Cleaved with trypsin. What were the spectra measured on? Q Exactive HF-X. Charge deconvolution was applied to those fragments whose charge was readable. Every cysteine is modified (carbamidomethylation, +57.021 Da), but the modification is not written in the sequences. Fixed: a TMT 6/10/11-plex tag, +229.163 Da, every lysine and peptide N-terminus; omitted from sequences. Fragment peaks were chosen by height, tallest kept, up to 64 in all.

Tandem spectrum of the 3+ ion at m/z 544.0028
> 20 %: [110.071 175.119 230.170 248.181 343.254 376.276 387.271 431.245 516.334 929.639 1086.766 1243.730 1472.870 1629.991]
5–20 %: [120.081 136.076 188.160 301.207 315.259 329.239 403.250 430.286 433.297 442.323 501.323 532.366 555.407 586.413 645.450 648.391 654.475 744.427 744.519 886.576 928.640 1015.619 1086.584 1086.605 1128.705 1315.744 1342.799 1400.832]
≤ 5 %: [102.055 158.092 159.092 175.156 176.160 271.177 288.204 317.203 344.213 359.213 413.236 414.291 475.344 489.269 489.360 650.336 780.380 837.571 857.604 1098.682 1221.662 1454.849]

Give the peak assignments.
175.12: y1+; 288.20: y2+; 387.27: y3+; 744.43: y6+; 301.21: b1+; 414.29: b2+; 886.58: b4+; 1015.62: b5+; 1128.71: b6+; 1243.73: b7+; 1342.80: b8+; 158.09: y1-NH3+; 271.18: y2-NH3+; 1629.99: precursor+; 102.06: E immonium; 230.17: cleaved tag

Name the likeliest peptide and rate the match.
ALKDEIDVLR
P(correct): 99%

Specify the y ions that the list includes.
y1, y2, y3 and y6.

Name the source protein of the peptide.
Protein Hook homolog 1 (HOOK1, Q9UJC3), residues 301 to 310.